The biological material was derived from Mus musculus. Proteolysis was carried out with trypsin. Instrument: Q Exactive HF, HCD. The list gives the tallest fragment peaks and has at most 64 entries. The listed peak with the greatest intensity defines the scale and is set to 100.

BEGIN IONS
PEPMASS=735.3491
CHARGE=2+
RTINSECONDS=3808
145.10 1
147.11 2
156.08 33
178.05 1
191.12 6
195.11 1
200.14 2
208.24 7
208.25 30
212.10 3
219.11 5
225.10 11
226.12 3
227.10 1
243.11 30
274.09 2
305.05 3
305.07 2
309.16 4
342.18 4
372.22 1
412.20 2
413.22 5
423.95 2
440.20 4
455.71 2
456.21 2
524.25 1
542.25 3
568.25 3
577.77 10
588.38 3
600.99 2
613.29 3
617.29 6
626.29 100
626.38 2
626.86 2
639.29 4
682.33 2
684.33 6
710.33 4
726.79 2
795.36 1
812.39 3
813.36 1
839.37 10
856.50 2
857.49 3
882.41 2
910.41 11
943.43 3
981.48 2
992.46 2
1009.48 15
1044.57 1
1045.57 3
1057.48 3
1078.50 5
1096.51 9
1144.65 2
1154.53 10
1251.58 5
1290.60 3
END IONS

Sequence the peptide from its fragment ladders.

For precursor m/z 735.3491 and charge 2+: neutral mass 1468.684 Da.

Here is the y series, read from the C-terminus and starting from water plus a proton (19.018):
y1 156.08: +137.06 = H
y2 243.11: +87.03 = S
y3 342.18: +99.07 = V
y5 542.25: +200.07 = a mass that would fit A + E
y6 613.29: +71.04 = A
y7 684.33: +71.04 = A
y8 812.39: +128.06 = Q
y9 943.43: +131.04 = M
y11 1154.53: +211.10 = a mass that would fit N + P
y12 1251.58: +97.05 = P
Delta (MH+ - last y): 218.11 = a mass that would fit A + F

In the b series, reading runs from the N-terminus and begins at a proton (1.007):
b2 219.11: +218.10 = a mass that would fit A + F
b4 413.22: +194.11 = perhaps P + P
b ion 1057.48: +644.26 = an unresolved gap

Across the two ladders, b 413.22 to the complement of y 1154.53: 97.05 = P
Across the two ladders, b 413.22 to the complement of y 943.43: 114.05 = N
Across the two ladders, b 1057.48 to the complement of y 542.25: 129.03 = E
Across the two ladders, b 1057.48 to the complement of y 342.18: 71.04 = A

What the steps support is [218.10 Da]PPNMQAAEAVSH; they leave the rest open.

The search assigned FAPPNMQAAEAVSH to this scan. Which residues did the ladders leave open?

FA accounts for the 218.10 gap (calc. 218.106).
The peptide's calculated mass is 1468.677 Da.

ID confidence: 99%
Fragment matches: y1 = 156.08, y2 = 243.11, y3 = 342.18, y5 = 542.25, y6 = 613.29, y7 = 684.33, y8 = 812.39, y9 = 943.43, y11 = 1154.53, y11++ = 577.77, y12 = 1251.58, y12++ = 626.29, b2 = 219.11, b4 = 413.22, b10 = 1057.48, y2-H2O = 225.10, y5-H2O = 524.25, y8-NH3 = 795.36, y12-H2O++ = 617.29, a2 = 191.12, int(PP) = 195.11, int(PN) = 212.10, int(PPN) = 309.16, int(PPNM) = 440.20, int(PPNMQ) = 568.25, int(PPNMQA) = 639.29